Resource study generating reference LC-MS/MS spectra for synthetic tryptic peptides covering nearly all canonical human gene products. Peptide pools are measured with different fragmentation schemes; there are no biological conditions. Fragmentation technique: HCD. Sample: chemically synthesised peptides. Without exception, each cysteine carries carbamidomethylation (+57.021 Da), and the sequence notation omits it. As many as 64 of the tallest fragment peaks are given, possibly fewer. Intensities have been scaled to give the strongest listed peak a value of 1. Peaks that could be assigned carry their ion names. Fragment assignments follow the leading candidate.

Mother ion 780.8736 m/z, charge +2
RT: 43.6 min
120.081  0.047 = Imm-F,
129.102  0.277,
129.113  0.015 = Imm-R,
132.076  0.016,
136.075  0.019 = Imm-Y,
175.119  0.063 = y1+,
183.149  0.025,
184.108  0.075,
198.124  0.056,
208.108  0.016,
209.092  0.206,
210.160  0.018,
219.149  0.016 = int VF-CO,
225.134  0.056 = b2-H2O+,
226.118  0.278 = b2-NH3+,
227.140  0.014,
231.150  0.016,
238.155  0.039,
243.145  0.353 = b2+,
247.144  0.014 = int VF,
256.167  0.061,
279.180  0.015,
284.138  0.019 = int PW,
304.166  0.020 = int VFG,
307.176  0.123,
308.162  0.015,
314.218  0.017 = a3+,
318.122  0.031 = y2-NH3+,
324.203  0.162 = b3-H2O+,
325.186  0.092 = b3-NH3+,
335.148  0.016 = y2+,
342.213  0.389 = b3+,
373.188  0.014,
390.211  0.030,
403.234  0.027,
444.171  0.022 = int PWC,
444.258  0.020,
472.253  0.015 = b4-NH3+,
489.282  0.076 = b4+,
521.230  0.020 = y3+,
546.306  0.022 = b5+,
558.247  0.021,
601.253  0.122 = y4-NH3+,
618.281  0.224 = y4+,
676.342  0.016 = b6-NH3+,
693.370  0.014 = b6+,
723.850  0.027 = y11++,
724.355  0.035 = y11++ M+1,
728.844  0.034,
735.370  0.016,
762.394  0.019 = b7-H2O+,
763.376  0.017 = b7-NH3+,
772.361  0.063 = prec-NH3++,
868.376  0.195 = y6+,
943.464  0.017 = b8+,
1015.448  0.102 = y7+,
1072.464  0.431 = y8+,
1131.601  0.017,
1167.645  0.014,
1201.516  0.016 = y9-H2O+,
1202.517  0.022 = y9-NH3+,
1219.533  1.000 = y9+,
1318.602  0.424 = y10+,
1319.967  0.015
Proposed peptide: NKVFGFSYPWCR (prob. 0.99)
Calculated monoisotopic mass: 1559.7344 Da
Mass error: -1.1 ppm
Neutral mass: 1559.733 Da